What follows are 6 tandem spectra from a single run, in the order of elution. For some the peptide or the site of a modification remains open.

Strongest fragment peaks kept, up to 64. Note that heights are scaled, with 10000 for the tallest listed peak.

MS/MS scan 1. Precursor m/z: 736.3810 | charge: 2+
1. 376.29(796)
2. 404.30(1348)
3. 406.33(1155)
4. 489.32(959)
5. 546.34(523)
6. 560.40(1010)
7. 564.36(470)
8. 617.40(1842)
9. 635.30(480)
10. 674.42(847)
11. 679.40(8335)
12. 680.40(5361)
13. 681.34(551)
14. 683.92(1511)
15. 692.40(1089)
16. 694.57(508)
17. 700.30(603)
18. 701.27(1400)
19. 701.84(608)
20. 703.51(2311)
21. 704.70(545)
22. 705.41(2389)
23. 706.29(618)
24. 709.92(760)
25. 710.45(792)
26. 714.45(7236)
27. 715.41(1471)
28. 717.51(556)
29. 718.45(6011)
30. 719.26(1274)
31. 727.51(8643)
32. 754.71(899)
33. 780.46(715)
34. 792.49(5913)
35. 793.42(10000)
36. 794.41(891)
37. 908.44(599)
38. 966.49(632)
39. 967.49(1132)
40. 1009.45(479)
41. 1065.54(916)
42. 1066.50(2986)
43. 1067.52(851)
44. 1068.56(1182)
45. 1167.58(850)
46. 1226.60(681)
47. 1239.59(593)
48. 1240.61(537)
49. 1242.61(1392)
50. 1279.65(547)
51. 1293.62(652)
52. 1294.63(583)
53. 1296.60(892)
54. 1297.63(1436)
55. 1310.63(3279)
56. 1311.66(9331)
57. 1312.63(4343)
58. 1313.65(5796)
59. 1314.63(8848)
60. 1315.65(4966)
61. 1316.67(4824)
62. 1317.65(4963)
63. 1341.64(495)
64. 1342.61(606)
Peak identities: nothing assigned
Candidate sequences: no confident match

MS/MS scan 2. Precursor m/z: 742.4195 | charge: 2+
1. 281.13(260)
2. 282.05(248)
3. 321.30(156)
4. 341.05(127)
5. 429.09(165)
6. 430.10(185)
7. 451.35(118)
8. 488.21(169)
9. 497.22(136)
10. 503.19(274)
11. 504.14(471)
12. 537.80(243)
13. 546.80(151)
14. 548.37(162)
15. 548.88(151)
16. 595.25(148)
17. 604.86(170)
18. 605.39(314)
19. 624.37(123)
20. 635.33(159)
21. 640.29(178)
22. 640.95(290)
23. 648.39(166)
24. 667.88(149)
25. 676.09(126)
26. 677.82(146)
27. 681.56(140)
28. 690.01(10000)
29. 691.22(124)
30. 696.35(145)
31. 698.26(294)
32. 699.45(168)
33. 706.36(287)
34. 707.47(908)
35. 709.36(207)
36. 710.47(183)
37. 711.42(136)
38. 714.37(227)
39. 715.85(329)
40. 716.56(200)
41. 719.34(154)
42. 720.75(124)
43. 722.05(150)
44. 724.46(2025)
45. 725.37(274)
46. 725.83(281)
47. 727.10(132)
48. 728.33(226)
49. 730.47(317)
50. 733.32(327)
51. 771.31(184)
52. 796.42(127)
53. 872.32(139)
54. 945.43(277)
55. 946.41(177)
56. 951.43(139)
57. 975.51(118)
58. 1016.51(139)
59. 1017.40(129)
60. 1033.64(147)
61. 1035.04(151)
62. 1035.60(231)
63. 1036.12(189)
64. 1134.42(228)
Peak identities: nothing assigned
Candidate sequences: unidentified

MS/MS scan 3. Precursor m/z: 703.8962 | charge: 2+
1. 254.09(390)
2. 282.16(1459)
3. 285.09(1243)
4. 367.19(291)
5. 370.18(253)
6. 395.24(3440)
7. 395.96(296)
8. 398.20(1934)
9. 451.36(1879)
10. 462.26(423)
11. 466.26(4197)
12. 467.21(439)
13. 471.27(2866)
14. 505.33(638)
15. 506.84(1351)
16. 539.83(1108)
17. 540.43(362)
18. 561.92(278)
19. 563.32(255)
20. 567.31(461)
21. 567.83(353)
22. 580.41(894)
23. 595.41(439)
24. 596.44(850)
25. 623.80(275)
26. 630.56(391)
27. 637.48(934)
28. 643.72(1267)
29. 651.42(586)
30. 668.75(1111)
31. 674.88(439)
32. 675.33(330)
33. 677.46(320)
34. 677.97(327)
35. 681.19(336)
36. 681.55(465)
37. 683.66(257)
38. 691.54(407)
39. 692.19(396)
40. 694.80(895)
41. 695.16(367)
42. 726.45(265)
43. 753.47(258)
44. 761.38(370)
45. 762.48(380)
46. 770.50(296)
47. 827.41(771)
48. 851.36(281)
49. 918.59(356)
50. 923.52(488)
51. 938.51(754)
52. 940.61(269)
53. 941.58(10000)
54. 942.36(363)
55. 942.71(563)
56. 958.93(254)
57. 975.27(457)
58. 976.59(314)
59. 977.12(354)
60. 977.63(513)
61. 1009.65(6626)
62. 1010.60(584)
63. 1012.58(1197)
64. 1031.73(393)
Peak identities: nothing assigned
Candidate sequences: no peptide assigned

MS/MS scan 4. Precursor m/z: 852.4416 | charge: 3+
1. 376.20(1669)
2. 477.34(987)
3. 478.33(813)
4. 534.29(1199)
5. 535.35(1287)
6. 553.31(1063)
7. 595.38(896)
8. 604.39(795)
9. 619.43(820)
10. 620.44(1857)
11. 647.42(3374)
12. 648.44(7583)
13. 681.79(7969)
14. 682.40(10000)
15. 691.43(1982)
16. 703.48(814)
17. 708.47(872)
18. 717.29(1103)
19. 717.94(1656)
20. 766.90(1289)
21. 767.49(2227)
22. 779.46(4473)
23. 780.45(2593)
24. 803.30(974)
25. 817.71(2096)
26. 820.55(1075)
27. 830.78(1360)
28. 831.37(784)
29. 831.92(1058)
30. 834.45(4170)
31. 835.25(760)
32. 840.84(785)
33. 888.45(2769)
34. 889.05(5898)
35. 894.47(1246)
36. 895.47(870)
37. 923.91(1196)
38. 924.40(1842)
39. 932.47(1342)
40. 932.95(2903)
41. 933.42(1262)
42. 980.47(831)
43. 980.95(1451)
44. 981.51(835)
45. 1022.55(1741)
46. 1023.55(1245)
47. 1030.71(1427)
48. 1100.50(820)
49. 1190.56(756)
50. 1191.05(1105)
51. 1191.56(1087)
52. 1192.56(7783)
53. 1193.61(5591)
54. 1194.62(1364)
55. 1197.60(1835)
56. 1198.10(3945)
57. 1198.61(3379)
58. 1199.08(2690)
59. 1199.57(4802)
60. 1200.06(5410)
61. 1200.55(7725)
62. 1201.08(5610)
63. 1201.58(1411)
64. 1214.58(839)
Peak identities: nothing assigned
Candidate sequences: none found

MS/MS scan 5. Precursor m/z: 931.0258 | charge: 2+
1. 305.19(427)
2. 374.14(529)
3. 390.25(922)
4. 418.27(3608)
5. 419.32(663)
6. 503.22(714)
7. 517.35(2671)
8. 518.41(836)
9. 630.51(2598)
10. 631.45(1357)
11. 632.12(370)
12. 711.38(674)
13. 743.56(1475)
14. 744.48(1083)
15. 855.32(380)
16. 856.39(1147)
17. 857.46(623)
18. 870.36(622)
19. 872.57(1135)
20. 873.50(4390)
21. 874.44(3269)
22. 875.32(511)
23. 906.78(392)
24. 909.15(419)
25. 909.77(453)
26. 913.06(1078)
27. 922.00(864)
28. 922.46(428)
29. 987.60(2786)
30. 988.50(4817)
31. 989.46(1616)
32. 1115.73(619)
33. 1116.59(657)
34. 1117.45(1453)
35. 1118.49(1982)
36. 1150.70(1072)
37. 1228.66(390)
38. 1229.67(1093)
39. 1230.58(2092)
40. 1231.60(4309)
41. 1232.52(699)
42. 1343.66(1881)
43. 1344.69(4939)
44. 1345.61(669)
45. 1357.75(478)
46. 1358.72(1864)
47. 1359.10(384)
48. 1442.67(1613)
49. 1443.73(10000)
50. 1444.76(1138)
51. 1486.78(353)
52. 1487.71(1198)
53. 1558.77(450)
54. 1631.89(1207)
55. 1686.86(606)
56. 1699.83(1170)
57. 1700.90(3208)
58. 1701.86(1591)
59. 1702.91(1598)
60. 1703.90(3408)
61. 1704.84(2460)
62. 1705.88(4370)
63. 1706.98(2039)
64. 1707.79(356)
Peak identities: nothing assigned
Candidate sequences: no confident match

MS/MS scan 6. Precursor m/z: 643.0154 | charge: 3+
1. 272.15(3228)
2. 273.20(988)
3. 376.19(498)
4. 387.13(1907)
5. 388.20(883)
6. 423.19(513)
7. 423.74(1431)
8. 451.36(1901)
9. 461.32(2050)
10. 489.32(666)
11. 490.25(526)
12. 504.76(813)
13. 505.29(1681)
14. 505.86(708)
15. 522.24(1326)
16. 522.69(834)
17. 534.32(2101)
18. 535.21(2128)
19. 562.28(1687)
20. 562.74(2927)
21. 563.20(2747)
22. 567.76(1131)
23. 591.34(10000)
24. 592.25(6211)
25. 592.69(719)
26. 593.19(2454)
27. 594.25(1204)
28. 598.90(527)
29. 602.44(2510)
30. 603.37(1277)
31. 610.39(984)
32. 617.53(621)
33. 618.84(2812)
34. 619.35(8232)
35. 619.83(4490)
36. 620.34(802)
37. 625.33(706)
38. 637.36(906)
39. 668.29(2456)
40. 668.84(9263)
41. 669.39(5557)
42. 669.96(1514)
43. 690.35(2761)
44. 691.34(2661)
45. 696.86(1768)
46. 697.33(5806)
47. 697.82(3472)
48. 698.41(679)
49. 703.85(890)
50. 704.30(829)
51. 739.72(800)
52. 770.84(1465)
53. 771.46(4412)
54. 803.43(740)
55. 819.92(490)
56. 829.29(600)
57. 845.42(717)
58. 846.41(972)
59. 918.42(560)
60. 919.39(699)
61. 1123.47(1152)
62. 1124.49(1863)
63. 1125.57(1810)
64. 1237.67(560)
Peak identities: nothing assigned
Candidate sequences: none found

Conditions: Taxon: Streptomyces formicae. Sample details: material: whole-cell biomass; medium: SFM agar; time: 5 days growth. Digestion was done with trypsin. Instrument: Orbitrap Eclipse (fragmentation by CID). Fragment masses are of low resolution, good to about 0.5 m/z.